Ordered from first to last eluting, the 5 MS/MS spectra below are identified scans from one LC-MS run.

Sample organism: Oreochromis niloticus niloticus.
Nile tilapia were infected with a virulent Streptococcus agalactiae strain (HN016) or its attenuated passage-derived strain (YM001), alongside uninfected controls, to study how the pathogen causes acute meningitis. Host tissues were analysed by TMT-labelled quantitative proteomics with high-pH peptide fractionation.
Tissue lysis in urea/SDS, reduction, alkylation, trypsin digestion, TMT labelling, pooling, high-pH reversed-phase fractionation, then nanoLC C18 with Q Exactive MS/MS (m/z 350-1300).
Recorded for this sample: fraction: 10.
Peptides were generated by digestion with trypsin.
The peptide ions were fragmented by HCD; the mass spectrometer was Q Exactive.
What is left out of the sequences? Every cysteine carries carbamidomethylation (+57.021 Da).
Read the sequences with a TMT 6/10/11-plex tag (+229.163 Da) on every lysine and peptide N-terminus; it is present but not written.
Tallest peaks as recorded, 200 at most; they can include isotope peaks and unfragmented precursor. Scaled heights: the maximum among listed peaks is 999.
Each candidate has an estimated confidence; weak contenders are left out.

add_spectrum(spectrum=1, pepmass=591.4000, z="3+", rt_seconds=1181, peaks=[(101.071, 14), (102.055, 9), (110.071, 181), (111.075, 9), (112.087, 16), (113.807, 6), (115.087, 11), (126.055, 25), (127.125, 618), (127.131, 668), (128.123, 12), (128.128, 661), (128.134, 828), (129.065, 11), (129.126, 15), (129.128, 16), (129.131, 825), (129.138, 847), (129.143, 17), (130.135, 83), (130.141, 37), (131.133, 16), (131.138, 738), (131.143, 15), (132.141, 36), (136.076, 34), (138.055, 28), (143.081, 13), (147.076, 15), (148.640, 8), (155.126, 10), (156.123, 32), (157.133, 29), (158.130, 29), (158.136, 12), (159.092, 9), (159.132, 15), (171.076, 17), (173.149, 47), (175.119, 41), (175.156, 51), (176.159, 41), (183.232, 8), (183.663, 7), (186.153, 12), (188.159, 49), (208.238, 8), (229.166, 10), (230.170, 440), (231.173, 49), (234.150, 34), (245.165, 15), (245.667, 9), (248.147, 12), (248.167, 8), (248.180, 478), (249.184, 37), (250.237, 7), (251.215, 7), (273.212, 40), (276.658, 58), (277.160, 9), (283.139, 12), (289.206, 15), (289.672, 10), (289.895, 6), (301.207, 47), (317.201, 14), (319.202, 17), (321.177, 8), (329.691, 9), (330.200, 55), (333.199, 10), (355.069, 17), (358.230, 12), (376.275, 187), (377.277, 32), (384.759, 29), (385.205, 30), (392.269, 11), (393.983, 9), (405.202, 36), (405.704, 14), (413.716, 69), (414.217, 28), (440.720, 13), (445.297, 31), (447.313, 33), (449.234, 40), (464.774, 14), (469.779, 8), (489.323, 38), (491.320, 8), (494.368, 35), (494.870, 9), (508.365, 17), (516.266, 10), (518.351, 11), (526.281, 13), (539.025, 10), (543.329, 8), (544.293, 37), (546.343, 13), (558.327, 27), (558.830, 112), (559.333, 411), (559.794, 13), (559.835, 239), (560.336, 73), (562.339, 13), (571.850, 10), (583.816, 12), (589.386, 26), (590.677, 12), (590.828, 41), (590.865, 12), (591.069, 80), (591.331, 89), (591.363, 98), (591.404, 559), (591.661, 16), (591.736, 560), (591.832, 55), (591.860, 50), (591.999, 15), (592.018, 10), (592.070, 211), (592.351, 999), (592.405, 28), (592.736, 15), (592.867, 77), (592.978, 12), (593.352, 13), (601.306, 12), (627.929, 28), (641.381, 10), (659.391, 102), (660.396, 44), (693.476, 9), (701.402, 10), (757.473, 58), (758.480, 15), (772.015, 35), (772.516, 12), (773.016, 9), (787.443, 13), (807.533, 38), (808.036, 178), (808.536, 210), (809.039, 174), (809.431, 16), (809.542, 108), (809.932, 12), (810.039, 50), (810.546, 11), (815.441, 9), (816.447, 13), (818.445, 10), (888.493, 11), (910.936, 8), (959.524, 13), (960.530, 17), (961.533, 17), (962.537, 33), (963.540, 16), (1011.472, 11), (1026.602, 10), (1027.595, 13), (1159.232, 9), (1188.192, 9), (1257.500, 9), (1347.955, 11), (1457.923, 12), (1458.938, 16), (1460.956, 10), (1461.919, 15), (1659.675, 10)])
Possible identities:
  AKKPAAAAK [0.90]
Error: -4.1 ppm | Bonds covered: 6 of 8 | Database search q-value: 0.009 | Precursor neutral mass: 1771.178 Da | Residues whose order the peaks leave open: P4-A5
Annotation: {"376.275": "y(1)", "447.313": "y(2)", "518.351": "y(3)", "589.386": "y(4)", "757.473": "y(6)", "301.207": "b(1)", "508.365": "b(3)²⁺", "627.929": "b(6)²⁺", "273.212": "a(1)", "591.404": "prec³⁺", "230.170": "cleaved tag", "127.125": "reporter", "127.131": "reporter", "128.123": "reporter", "128.128": "reporter", "128.134": "reporter", "129.126": "reporter", "129.128": "reporter", "129.131": "reporter", "129.138": "reporter", "129.143": "reporter", "130.135": "reporter", "130.141": "reporter", "131.133": "reporter", "131.138": "reporter", "131.143": "reporter", "132.141": "reporter+i", "231.173": "cleaved tag+i", "377.277": "y(1)+i", "591.736": "prec³⁺+i", "758.480": "y(6)+i"}

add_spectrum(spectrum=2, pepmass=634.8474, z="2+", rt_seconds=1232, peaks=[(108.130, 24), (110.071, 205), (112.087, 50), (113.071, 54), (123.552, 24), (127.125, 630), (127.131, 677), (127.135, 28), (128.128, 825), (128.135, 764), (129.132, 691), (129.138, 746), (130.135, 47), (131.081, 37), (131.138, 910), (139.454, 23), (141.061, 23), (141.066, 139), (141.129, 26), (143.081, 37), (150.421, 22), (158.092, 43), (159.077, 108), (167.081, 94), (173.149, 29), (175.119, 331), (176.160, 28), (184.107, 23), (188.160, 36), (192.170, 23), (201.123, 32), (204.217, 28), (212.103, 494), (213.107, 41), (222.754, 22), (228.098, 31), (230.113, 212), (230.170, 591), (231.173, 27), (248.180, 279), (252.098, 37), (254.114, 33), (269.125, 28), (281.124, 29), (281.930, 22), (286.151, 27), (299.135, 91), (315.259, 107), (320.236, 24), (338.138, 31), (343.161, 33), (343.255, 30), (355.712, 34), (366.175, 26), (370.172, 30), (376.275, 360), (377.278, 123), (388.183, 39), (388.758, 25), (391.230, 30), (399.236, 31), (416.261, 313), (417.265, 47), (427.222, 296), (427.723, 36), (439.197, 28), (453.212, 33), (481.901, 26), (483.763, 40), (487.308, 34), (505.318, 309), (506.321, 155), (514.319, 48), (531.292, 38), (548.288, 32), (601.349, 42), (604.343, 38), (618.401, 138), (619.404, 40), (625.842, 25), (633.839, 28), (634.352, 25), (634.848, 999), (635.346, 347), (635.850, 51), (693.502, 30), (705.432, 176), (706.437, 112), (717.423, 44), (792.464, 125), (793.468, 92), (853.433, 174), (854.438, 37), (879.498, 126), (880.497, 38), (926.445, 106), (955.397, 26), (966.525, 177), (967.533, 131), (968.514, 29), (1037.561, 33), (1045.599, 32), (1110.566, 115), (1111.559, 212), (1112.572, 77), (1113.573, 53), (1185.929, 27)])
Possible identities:
  LGNSHDLQR [0.98]
Error: -2.6 ppm | Bonds covered: 7 of 8 | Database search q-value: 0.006 | Precursor neutral mass: 1267.680 Da | Residues whose order the peaks leave open: G2-N3
Annotation: {"175.119": "y(1)", "416.261": "y(3)", "531.292": "y(4)", "926.445": "y(8)", "343.255": "b(1)", "514.319": "b(3)", "601.349": "b(4)", "853.433": "b(6)", "427.222": "b(6)²⁺", "966.525": "b(7)", "483.763": "b(7)²⁺", "158.092": "y(1)-NH3", "286.151": "y(2)-NH3", "399.236": "y(3)-NH3", "315.259": "a(1)", "625.842": "prec-H2O²⁺", "634.848": "prec²⁺", "366.175": "int(HDL)", "453.212": "int(SHDL)", "110.071": "immonium H", "112.087": "immonium R-NH3", "230.170": "cleaved tag", "127.125": "reporter", "127.131": "reporter", "127.135": "reporter", "128.128": "reporter", "128.135": "reporter", "129.132": "reporter", "129.138": "reporter", "130.135": "reporter", "131.138": "reporter", "231.173": "cleaved tag+i", "417.265": "y(3)+i", "427.723": "b(6)²⁺+i", "635.346": "prec²⁺+i", "635.850": "prec²⁺+2i", "854.438": "b(6)+i", "967.533": "b(7)+i"}

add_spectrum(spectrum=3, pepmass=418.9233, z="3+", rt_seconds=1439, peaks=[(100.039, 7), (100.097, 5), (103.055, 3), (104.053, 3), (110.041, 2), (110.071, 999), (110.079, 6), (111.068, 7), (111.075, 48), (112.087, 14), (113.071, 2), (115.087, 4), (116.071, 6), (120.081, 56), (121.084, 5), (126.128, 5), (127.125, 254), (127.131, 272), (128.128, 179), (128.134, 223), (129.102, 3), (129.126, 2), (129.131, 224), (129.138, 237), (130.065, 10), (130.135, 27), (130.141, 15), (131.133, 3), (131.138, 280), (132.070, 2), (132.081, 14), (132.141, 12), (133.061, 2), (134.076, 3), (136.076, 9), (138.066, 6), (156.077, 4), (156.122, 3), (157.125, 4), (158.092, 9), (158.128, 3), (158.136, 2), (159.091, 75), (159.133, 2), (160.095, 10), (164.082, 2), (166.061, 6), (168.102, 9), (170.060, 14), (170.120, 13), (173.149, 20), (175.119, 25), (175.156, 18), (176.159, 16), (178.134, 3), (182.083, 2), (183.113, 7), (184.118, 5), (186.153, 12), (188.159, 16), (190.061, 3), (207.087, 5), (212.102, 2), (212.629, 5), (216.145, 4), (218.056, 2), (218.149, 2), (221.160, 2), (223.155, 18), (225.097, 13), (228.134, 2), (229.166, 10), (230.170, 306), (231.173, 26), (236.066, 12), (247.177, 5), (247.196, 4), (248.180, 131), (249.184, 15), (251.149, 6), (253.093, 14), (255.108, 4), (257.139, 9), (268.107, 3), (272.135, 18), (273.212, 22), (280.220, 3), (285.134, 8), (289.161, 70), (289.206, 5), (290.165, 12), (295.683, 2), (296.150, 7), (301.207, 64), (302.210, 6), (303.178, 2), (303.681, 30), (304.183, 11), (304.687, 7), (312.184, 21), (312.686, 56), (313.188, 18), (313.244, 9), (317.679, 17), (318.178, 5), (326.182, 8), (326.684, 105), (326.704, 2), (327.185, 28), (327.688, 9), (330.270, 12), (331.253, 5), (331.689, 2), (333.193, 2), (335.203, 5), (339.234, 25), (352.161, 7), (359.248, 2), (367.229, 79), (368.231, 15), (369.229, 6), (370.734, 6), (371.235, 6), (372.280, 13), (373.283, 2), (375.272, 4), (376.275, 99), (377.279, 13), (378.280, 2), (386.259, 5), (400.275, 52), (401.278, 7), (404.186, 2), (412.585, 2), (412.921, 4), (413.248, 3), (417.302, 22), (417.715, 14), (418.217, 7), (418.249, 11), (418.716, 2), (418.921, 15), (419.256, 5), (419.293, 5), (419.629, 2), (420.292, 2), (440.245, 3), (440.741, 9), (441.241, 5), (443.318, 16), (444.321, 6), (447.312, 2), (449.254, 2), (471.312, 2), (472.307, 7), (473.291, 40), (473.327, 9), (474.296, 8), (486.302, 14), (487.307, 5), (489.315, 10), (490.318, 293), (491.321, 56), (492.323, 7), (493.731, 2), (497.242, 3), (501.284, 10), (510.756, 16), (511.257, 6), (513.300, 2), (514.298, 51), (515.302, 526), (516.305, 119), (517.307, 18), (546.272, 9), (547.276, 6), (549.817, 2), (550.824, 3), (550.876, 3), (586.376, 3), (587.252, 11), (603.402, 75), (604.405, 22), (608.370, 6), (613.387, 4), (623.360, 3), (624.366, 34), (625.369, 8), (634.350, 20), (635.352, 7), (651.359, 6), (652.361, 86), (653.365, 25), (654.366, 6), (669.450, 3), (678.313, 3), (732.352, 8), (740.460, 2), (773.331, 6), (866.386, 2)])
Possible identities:
  AVDHINK [0.99]
Error: -1.3 ppm | Bonds covered: 6 of 6 | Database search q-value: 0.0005 | Precursor neutral mass: 1253.748 Da | Residues whose order the peaks leave open: none
Annotation: {"376.275": "y(1)", "490.318": "y(2)", "603.402": "y(3)", "740.460": "y(4)", "370.734": "y(4)²⁺", "301.207": "b(1)", "400.275": "b(2)", "515.302": "b(3)", "652.361": "b(4)", "326.684": "b(4)²⁺", "440.245": "b(6)²⁺", "359.248": "y(1)-NH3", "472.307": "y(2)-H2O", "473.291": "y(2)-NH3", "586.376": "y(3)-NH3", "634.350": "b(4)-H2O", "317.679": "b(4)-H2O²⁺", "273.212": "a(1)", "372.280": "a(2)", "624.366": "a(4)", "412.921": "prec-H2O³⁺", "413.248": "prec-NH3³⁺", "418.921": "prec³⁺", "223.155": "int(HI-CO)", "225.097": "int(DH-CO)", "228.134": "int(IN)", "251.149": "int(HI)", "253.093": "int(DH)", "352.161": "int(VDH)", "110.071": "immonium H", "230.170": "cleaved tag", "126.128": "reporter", "127.125": "reporter", "127.131": "reporter", "128.128": "reporter", "128.134": "reporter", "129.126": "reporter", "129.131": "reporter", "129.138": "reporter", "130.135": "reporter", "130.141": "reporter", "131.133": "reporter", "131.138": "reporter", "111.075": "immonium H+i", "132.141": "reporter+i", "231.173": "cleaved tag+i", "302.210": "b(1)+i", "318.178": "b(4)-H2O²⁺+i", "327.185": "b(4)²⁺+i", "327.688": "b(4)²⁺+2i", "371.235": "y(4)²⁺+i", "373.283": "a(2)+i", "377.279": "y(1)+i", "378.280": "y(1)+2i", "401.278": "b(2)+i", "419.256": "prec³⁺+i", "474.296": "y(2)-NH3+i", "491.321": "y(2)+i", "492.323": "y(2)+2i", "516.305": "b(3)+i", "517.307": "b(3)+2i", "604.405": "y(3)+i", "625.369": "a(4)+i", "635.352": "b(4)-H2O+i", "653.365": "b(4)+i", "654.366": "b(4)+2i"}

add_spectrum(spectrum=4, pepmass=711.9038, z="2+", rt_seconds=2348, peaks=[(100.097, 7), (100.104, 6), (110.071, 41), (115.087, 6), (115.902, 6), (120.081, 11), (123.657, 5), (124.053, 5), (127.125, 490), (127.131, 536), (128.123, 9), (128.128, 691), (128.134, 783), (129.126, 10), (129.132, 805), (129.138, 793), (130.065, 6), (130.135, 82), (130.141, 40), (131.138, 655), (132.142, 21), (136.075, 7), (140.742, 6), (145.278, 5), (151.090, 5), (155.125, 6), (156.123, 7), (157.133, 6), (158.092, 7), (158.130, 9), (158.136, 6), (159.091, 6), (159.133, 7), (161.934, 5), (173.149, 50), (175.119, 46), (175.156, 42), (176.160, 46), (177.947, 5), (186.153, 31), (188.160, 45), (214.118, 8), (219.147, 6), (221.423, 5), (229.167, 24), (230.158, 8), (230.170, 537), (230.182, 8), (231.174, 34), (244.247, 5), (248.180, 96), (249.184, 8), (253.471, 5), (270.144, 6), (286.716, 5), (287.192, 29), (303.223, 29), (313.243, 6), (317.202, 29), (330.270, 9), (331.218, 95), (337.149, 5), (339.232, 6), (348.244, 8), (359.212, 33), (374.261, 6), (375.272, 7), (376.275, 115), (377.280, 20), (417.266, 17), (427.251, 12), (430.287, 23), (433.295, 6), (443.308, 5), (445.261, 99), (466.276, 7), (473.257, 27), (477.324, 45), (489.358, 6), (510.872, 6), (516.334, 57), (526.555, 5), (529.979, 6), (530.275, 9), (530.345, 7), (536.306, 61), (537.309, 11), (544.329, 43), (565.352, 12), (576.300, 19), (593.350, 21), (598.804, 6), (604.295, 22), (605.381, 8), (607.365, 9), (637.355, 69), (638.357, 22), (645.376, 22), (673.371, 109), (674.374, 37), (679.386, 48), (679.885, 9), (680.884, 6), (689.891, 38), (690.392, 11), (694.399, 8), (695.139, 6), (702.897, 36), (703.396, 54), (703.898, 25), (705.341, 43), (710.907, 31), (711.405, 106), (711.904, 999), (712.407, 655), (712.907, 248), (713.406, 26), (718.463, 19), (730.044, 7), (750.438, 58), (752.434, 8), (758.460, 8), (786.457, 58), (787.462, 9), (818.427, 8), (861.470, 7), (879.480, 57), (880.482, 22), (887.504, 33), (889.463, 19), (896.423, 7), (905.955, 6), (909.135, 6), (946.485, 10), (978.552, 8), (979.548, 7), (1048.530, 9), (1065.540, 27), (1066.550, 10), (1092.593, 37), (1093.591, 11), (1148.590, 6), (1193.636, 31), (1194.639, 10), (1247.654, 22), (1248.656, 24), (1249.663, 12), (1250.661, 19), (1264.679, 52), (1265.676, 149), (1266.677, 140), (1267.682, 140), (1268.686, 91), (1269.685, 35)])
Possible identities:
  TNVELTCK [0.99]
Error: -1.6 ppm | Bonds covered: 7 of 7 | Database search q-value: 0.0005 | Precursor neutral mass: 1421.793 Da | Residues whose order the peaks leave open: none
Annotation: {"376.275": "y(1)", "536.306": "y(2)", "637.355": "y(3)", "750.438": "y(4)", "879.480": "y(5)", "978.552": "y(6)", "1092.593": "y(7)", "331.218": "b(1)", "445.261": "b(2)", "544.329": "b(3)", "673.371": "b(4)", "786.457": "b(5)", "887.504": "b(6)", "861.470": "y(5)-H2O", "427.251": "b(2)-H2O", "303.223": "a(1)", "417.266": "a(2)", "516.334": "a(3)", "645.376": "a(4)", "758.460": "a(5)", "702.897": "prec-H2O²⁺", "703.396": "prec-NH3²⁺", "711.904": "prec²⁺", "230.170": "cleaved tag", "127.125": "reporter", "127.131": "reporter", "128.123": "reporter", "128.128": "reporter", "128.134": "reporter", "129.126": "reporter", "129.132": "reporter", "129.138": "reporter", "130.135": "reporter", "130.141": "reporter", "131.138": "reporter", "132.142": "reporter+i", "231.174": "cleaved tag+i", "377.280": "y(1)+i", "537.309": "y(2)+i", "638.357": "y(3)+i", "674.374": "b(4)+i", "703.898": "prec-NH3²⁺+i", "712.407": "prec²⁺+i", "712.907": "prec²⁺+2i", "713.406": "prec²⁺+3i", "787.462": "b(5)+i", "880.482": "y(5)+i", "979.548": "y(6)+i", "1093.591": "y(7)+i"}
Likely interfering peptide: ENMTLQTK, 2+, precursor 711.90. Ions: b(2) 473.257, y(2) 477.324, b(3) 604.295, y(3) 605.381, b(4) 705.341, y(4) 718.463, b(5) 818.427, b(6) 946.485

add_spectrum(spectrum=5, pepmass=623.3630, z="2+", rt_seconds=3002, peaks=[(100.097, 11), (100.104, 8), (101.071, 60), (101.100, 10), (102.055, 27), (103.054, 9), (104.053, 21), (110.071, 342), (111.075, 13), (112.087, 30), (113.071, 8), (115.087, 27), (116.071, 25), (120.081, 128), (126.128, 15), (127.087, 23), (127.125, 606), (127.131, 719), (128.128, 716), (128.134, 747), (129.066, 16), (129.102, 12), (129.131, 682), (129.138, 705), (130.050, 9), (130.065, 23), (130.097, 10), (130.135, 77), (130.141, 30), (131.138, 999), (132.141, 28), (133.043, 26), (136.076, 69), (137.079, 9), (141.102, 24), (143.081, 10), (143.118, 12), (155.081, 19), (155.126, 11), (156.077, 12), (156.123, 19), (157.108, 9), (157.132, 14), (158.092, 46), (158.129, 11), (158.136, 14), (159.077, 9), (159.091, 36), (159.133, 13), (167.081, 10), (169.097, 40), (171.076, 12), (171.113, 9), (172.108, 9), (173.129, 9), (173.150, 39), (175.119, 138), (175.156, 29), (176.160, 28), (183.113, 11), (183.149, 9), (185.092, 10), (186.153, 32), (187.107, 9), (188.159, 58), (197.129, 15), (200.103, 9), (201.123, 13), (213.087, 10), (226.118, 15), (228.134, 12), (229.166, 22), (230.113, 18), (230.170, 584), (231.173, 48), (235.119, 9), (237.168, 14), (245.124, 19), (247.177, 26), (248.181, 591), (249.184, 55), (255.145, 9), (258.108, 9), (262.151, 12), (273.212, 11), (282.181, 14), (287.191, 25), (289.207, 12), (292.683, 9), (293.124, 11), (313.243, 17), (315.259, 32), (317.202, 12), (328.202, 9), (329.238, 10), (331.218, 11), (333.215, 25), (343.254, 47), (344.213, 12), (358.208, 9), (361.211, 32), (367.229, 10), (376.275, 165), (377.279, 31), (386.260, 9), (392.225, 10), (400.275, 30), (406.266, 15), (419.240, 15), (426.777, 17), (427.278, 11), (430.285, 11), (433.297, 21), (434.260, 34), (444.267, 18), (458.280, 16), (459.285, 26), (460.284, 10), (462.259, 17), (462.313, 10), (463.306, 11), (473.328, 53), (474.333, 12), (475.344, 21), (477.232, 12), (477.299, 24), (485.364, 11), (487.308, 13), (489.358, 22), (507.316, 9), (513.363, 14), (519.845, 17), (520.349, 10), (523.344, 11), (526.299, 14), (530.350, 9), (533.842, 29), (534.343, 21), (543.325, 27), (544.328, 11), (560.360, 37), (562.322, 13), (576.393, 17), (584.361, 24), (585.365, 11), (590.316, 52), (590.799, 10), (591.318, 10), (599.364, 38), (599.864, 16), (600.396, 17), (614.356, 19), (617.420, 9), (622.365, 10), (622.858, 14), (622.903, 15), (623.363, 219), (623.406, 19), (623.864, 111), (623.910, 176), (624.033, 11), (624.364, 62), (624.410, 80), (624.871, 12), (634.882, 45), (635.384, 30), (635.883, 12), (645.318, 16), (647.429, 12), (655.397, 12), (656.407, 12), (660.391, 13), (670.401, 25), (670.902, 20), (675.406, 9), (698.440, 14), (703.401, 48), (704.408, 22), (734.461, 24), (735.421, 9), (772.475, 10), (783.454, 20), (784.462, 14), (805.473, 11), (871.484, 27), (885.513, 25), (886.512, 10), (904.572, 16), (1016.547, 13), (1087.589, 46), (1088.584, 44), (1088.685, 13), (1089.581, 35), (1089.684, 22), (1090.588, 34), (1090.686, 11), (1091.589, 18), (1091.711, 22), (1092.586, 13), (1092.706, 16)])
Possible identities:
  MTQIPAISR [0.90]
Error: +0.1 ppm | Bonds covered: 7 of 8 | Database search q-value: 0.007 | Precursor neutral mass: 1244.711 Da | Residues whose order the peaks leave open: P5-A6
Annotation: {"175.119": "y(1)", "262.151": "y(2)", "543.325": "y(5)", "885.513": "y(8)", "361.211": "b(1)", "462.259": "b(2)", "590.316": "b(3)", "703.401": "b(4)", "871.484": "b(6)", "157.108": "y(1)-H2O", "158.092": "y(1)-NH3", "245.124": "y(2)-NH3", "358.208": "y(3)-NH3", "526.299": "y(5)-NH3", "333.215": "a(1)", "434.260": "a(2)", "562.322": "a(3)", "675.406": "a(4)", "614.356": "prec-H2O²⁺", "623.363": "prec²⁺", "101.071": "immonium Q", "104.053": "immonium M", "112.087": "immonium R-NH3", "230.170": "cleaved tag", "126.128": "reporter", "127.125": "reporter", "127.131": "reporter", "128.128": "reporter", "128.134": "reporter", "129.131": "reporter", "129.138": "reporter", "130.135": "reporter", "130.141": "reporter", "131.138": "reporter", "132.141": "reporter+i", "231.173": "cleaved tag+i", "544.328": "y(5)+i", "591.318": "b(3)+i", "623.864": "prec²⁺+i", "624.364": "prec²⁺+2i", "624.871": "prec²⁺+3i", "704.408": "b(4)+i", "886.512": "y(8)+i"}